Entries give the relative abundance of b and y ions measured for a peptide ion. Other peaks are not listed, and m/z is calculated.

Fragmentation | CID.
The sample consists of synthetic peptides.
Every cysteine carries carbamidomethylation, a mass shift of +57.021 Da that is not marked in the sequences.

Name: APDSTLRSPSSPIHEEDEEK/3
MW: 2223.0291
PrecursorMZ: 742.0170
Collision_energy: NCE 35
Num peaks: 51
276.155 121 y2
284.124 32 b3
325.137 22 y5^2
371.156 59 b4
371.198 59 b7^2
405.198 95 y3
414.714 19 b8^2
458.188 314 y7^2
463.241 47 b9^2
472.204 38 b5
514.730 50 y8^2
520.225 71 y4
550.273 49 b11^2
563.257 240 y9^2
585.288 60 b6
598.799 99 b12^2
606.773 88 y10^2
649.268 164 y5
650.289 64 y11^2
655.341 322 b13^2
698.815 143 y12^2
723.870 481 b14^2
778.310 247 y6
788.392 89 b15^2
820.382 49 y14^2
828.421 96 b8
852.913 78 b16^2
876.924 151 y15^2
910.427 666 b17^2
915.369 360 y7
925.474 37 b9
927.447 179 y16^2
970.963 205 y17^2
974.948 999 b18^2
1012.506 120 b10
1028.453 610 y8
1028.477 610 y18^2
1039.469 385 b19^2
1077.003 27 y19^2
1099.538 153 b11
1125.506 167 y9
1196.591 7 b12
1212.538 34 y10
1299.570 13 y11
1309.675 161 b13
1396.623 10 y12
1446.734 6 b14
1483.655 4 y13
1575.776 3 b15
1639.756 3 y14
1819.846 1 b17

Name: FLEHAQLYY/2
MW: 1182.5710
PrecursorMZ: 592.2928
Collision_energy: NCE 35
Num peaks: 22
182.081 220 y1
261.160 21 b2
264.134 1 b4^2
345.145 518 y2
363.682 4 b6^2
390.202 12 b3
397.695 7 y6^2
420.224 41 b7^2
458.229 118 y3
462.217 2 y7^2
501.756 761 b8^2
518.759 6 y8^2
527.261 41 b4
586.287 1 y4
598.298 25 b5
657.324 12 y5
726.357 304 b6
794.383 16 y6
839.441 816 b7
923.426 51 y7
1002.504 999 b8
1036.510 3 y8

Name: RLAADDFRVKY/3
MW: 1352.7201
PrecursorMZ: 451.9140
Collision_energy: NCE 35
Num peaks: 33
171.118 1 b3^2
182.081 80 y1
205.126 1 y3^2
206.637 1 b4^2
264.150 1 b5^2
270.192 4 b2
283.176 2 y4^2
310.176 10 y2
341.230 12 b3
356.711 999 y5^2
395.198 2 b7^2
409.245 7 y3
412.267 18 b4
414.224 152 y6^2
471.738 4 y7^2
473.249 56 b8^2
507.256 1 y8^2
522.783 27 b9^2
527.294 119 b5
542.775 3 y9^2
565.346 12 y4
586.830 509 b10^2
599.317 4 y10^2
642.321 522 b6
712.414 5 y5
789.389 4 b7
827.441 3 y6
942.468 1 y7
945.490 1 b8
1013.505 1 y8
1044.558 1 b9
1084.542 1 y9
1197.626 1 y10

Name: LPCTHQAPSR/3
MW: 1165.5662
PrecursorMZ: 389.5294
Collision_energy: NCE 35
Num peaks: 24
175.119 14 y1
180.106 30 y3^2
211.144 32 b2
262.151 14 y2
279.653 23 y5^2
305.144 22 b5^2
348.183 88 y6^2
359.204 181 y3
369.174 128 b6^2
371.175 37 b3
398.707 37 y7^2
404.692 95 b7^2
430.241 89 y4
453.219 7 b8^2
472.222 7 b4
478.722 448 y8^2
496.735 8 b9^2
527.248 999 y9^2
558.299 29 y5
609.281 59 b5
695.358 16 y6
737.340 1 b6
796.406 5 y7
808.377 3 b7

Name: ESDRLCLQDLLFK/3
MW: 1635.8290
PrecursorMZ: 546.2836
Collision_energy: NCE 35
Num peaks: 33
204.136 4 y3^2
217.082 12 b2
260.678 37 y4^2
294.181 420 y2
301.151 203 b5^2
318.192 29 y5^2
332.109 16 b3
381.166 73 b6^2
382.221 230 y6^2
407.265 266 y3
437.708 104 b7^2
438.763 315 y7^2
488.210 67 b4
501.737 160 b8^2
518.778 440 y8^2
520.349 251 y4
559.251 42 b9^2
575.320 134 y9^2
601.294 70 b5
615.793 29 b10^2
635.376 852 y5
653.371 105 y10^2
672.335 37 b11^2
710.884 82 y11^2
754.401 36 y12^2
761.325 43 b6
763.435 999 y6
874.409 21 b7
876.519 619 y7
1002.467 8 b8
1036.550 59 y8
1149.634 5 y9
1230.578 3 b10

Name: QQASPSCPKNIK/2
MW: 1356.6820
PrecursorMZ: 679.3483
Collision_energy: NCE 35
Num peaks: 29
257.124 83 b2
260.197 41 y2
328.162 70 b3
374.240 104 y3
380.213 155 y6^2
415.194 56 b4
423.729 3 y7^2
472.255 380 y8^2
492.732 7 b9^2
502.335 15 y4
512.246 25 b5
515.771 185 y9^2
549.753 29 b10^2
551.290 186 y10^2
599.278 393 b6
599.388 393 y5
606.296 388 b11^2
615.319 188 y11^2
759.309 144 b7
759.418 144 y6
846.450 62 y7
856.362 10 b8
943.503 999 y8
984.457 75 b9
1030.535 313 y9
1098.500 23 b10
1101.572 423 y10
1211.584 69 b11
1229.631 18 y11

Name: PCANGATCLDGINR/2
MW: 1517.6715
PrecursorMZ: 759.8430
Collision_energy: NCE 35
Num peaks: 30
258.091 210 b2
289.162 138 y2
329.128 124 b3
402.246 67 y3
424.208 26 y7^2
443.171 186 b4
459.267 999 y4
474.732 39 y8^2
500.192 111 b5
510.251 40 y9^2
538.761 410 y10^2
571.229 100 b6
574.294 271 y5
595.783 108 y11^2
631.301 131 y12^2
672.277 97 b7
687.378 258 y6
832.308 39 b8
847.409 312 y7
945.392 108 b9
948.457 828 y8
1019.494 225 y9
1060.419 606 b10
1076.515 481 y10
1117.440 22 b11
1190.558 244 y11
1230.524 96 b12
1261.595 553 y12
1344.567 69 b13
1421.626 27 y13